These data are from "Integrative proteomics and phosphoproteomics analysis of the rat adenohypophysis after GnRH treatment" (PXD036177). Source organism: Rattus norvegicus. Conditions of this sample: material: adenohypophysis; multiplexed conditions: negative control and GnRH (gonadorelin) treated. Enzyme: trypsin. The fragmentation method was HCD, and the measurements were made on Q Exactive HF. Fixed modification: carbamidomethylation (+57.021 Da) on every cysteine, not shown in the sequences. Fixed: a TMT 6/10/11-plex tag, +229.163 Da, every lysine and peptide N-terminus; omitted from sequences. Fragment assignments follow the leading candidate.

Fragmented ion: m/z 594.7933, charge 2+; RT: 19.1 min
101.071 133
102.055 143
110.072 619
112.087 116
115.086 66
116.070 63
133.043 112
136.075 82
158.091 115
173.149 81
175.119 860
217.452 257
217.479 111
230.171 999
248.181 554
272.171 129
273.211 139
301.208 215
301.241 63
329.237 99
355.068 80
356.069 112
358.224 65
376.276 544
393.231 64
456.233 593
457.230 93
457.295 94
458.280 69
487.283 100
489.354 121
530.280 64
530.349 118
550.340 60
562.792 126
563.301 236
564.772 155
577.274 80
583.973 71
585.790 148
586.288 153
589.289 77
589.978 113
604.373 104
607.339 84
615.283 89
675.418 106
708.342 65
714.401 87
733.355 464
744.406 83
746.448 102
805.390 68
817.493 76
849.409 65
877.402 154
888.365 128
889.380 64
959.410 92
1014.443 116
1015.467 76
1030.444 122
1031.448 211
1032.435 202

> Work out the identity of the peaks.
| m/z | ion |
|---|---|
| 230.171 | tag ion |
| 175.119 | y1 |
| 110.072 | immonium H |
| 456.233 | y4 |
| 733.355 | b4 |
| 301.208 | b1 |
| 877.402 | b6 |
| 586.288 | parent-H2O 2+ isotope |
| 585.790 | parent-H2O 2+ |
| 273.211 | a1 |
| 112.087 | immonium R-NH3 |
| 158.091 | y1-NH3 |
| 487.283 | b2 |
| 849.409 | a6 |

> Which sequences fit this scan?
AWMDGSHR
ID confidence: probable, 95%

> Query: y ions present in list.
y1 and y4.

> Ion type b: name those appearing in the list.
b1, b2, b4 and b6.

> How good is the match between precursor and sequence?
The theoretical m/z is 594.7927, which gives an error of +1.0 ppm.